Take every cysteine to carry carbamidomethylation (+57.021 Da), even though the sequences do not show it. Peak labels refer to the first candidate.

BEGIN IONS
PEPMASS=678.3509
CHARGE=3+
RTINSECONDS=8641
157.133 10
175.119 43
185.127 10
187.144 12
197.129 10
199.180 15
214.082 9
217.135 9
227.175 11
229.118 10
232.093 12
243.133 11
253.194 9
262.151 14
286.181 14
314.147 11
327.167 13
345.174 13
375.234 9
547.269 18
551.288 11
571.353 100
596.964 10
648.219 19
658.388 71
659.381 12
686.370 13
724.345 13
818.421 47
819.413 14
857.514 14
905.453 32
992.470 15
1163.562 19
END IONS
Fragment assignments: 571.353 [y5]; 658.388 [y6]; 818.421 [y7]; 175.119 [y1]; 905.453 [y8]; 1163.562 [y12]; 199.180 [LL-CO internal]; 992.470 [y9]; 262.151 [y2]; 286.181 [y5++]; 327.167 [b4-H2O]; 686.370 [b7]; 345.174 [b4]; 232.093 [b3]; 227.175 [LL internal]; 243.133 [EL internal]; 197.129 [PV internal]; 185.127 [LA internal]; 229.118 [VE internal]; 157.133 [LA-CO internal]; 214.082 [b3-H2O]; 375.234 [y3]
Best candidate: SGSIVELLAGGGSSCSPVLSR
Assignment confidence: near certain
Modifications: only the fixed ones | Molecular formula: C84H145N25O31S | Calculated monoisotopic mass: 2032.0259 Da | Precursor mass error: +2.4 ppm | Intensity explained: 77% | Source protein: Huntingtin (Htt, P42859) | Position in protein: 396-416 | Organism: Mus musculus | Order taken from the database: S1-S3, V5-L7, L8-A9, P17-V18

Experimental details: Organism(s): Mus musculus. The sample: material: whole brain lysate immunoprecipitate; treatment: anti-Gαo IP, GDP; dose: 100 µM nucleotide; extract: gel plug in-gel tryptic digest. The proteins had been digested by trypsin. The data come from Q Exactive Plus.